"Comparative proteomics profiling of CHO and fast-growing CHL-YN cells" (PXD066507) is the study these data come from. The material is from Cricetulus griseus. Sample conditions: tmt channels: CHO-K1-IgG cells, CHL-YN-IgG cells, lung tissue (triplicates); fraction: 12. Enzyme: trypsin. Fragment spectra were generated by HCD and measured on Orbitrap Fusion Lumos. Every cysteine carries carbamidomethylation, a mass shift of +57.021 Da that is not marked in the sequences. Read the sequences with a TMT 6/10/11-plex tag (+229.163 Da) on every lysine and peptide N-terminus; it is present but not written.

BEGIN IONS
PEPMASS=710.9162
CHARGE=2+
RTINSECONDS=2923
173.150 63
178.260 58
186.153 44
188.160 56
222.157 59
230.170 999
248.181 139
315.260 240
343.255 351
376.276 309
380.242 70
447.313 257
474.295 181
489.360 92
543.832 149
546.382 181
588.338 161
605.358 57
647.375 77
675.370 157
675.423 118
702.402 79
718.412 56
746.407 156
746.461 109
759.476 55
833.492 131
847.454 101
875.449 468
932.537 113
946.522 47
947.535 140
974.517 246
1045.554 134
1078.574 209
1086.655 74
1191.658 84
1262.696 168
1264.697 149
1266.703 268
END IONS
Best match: LMNSAEVAK
Estimated confidence: firm, 99%
Modifications: only the fixed ones | Elemental formula: C56[13C]8H111N13[15N]2O18S | Mass error: +1.2 ppm | Explained intensity: 74% | Cleavages seen: 8 of 8 | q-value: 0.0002
Peaks accounted for: tag ion = 230.170, a1 = 315.260, b1 = 343.255, y1 = 376.276, y2 = 447.313, b2 = 474.295, y3 = 546.382, b3 = 588.338, a4 = 647.375, b4 = 675.370, y4 = 675.423, precursor-NH3^2 = 702.402, a5 = 718.412, b5 = 746.407, y5 = 746.461, y6 = 833.492, a6 = 847.454, b6 = 875.449, a7 = 946.522, y7 = 947.535, b7 = 974.517, b8 = 1045.554, y8 = 1078.574